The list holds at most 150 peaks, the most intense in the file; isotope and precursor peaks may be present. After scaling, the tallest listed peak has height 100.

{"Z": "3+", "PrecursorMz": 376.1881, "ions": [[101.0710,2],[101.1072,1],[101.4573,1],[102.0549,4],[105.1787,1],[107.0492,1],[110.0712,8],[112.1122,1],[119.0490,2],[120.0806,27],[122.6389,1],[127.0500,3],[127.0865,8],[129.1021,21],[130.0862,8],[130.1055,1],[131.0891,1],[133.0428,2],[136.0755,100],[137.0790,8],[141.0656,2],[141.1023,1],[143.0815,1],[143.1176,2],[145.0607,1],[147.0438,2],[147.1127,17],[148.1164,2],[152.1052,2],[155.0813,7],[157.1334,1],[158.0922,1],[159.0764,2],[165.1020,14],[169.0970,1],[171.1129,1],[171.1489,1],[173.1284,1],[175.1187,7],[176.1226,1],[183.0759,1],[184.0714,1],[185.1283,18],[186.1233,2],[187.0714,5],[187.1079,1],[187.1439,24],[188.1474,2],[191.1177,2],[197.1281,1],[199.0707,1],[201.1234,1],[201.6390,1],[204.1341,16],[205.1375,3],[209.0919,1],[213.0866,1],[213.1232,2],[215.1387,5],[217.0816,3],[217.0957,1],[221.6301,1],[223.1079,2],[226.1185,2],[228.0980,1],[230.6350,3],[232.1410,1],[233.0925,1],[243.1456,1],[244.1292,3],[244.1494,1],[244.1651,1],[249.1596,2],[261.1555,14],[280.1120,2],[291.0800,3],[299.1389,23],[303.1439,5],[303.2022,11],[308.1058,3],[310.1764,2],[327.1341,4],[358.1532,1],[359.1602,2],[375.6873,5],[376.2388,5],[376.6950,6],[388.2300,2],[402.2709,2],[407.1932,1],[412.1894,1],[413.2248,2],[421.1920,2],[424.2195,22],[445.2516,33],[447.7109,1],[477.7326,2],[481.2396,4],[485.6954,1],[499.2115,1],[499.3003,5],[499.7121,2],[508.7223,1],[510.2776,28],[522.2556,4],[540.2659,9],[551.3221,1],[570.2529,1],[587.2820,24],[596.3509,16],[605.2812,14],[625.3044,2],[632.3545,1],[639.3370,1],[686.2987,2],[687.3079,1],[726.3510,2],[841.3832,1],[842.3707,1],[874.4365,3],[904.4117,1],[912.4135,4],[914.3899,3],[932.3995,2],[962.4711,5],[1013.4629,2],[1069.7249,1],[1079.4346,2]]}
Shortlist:
- TLADTDPTHR (90%)
Mods: none | Molecular formula: C46H75N15O18 | Backbone bonds with an ion: 7 of 9
Peak identities: 110.0712 immonium H; 158.0922 y1-NH3; 175.1187 y1; 176.1226 y1 isotope; 187.1439 a2; 188.1474 a2 isotope; 197.1281 b2-H2O; 215.1387 b2; 412.1894 y7-H2O++; 413.2248 y3; 421.1920 y7++; 447.7109 y8-H2O++; 510.2776 y4; 625.3044 y5; 726.3510 y6; 841.3832 y7; 912.4135 y8

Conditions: Species: Nicotiana benthamiana. The sample: material: leaf nuclear fractions and isolated Cajal bodies; extract: fluorescence-activated sorted nuclei and particles, crosslink reversed; method: label-free, Orbitrap Exploris 480, top20 HCD; pooled peak list. Digestion: trypsin. The software merged each recognised isotope cluster into one peak at charge 1.